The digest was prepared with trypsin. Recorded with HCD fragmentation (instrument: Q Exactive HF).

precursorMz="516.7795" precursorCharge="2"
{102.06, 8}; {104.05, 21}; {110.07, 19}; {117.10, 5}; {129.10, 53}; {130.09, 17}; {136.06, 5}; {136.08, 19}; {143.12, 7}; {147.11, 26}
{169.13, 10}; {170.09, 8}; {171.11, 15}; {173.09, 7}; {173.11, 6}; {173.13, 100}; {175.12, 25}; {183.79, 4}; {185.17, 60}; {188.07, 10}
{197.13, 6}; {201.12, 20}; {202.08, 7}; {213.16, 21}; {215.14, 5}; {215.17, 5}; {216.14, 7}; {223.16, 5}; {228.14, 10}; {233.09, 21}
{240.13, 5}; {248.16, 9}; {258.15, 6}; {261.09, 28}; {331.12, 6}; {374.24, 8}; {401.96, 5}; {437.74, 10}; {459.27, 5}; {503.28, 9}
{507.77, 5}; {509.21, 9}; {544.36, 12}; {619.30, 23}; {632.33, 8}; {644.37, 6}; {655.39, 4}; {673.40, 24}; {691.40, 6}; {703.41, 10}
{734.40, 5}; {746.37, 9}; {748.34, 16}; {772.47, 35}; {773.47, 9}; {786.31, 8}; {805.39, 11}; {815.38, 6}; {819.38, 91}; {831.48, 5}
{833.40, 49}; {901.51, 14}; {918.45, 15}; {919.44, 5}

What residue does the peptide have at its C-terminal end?
The residue is lysine (K).

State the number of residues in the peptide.
The peptide is 8 residues long.

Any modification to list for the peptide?
None.

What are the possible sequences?
MEVEQLRK [0.99]

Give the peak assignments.
147.11 = y1, 544.36 = y4, 673.40 = y5, 772.47 = y6, 901.51 = y7, 261.09 = b2, 129.10 = y1-H2O, 130.09 = y1-NH3, 655.39 = y5-H2O, 233.09 = a2, 507.77 = precursor-H2O^2, 102.06 = immonium E, 104.05 = immonium M

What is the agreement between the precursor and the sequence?
The expected m/z is 516.7790, making the error +1.0 ppm.